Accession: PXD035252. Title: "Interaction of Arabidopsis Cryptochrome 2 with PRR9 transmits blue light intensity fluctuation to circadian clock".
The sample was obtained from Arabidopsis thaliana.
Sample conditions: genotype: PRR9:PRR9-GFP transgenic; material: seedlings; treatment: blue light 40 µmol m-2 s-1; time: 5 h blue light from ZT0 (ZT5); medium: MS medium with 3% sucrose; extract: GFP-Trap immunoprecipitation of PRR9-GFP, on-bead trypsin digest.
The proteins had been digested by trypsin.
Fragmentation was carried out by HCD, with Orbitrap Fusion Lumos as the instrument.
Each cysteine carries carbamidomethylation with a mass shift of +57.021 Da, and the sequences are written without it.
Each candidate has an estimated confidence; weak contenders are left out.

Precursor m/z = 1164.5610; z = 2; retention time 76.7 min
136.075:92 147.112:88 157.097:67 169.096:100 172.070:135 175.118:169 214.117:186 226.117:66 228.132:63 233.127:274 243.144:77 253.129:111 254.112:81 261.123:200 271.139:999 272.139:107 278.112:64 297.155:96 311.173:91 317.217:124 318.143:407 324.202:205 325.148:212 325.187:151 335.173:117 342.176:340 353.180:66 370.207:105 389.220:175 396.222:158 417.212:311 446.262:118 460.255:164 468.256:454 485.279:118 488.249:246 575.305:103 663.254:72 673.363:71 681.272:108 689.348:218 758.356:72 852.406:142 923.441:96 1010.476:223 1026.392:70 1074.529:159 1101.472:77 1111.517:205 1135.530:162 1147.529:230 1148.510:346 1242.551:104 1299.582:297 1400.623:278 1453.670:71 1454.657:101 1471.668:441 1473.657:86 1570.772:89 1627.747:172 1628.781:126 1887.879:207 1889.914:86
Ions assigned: 136.075 immonium Y, 147.112 y1, 157.097 int(GV), 169.096 int(AP), 172.070 int(NG), 214.117 b2, 228.132 int(GVA), 233.127 int(PY-28), 243.144 a3, 253.129 b3-18, 254.112 b3-17, 261.123 int(PY), 271.139 b3, 278.112 int(YN), 317.217 y3, 318.143 int(PYG), 325.187 int(GVAP), 342.176 int(NGVA), 353.180 b4-17, 370.207 b4, 417.212 int(PYGV), 446.262 y4, 488.249 int(PYGVA), 575.305 y5, 689.348 y6, 852.406 y7, 923.441 y8, 1010.476 y9, 1111.517 y10, 1242.551 y11, 1299.582 y12, 1400.623 y13, 1453.670 y14-18, 1454.657 y14-17, 1471.668 y14, 1627.747 y16, 1887.879 y18
Proposed peptide: VNGVAPYGVATGMTSAYNEEAVK
Certainty: 99%
Mods: none
Molecular formula: C101H158N26O35S
Calculated monoisotopic mass: 2327.1104 Da
Error: -1.3 ppm
Intensity explained: 65%
Cleavages seen: 18 of 22
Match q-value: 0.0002
Residues the ladder does not order: V1-N2, P6-Y7, G8-V9, A21-V22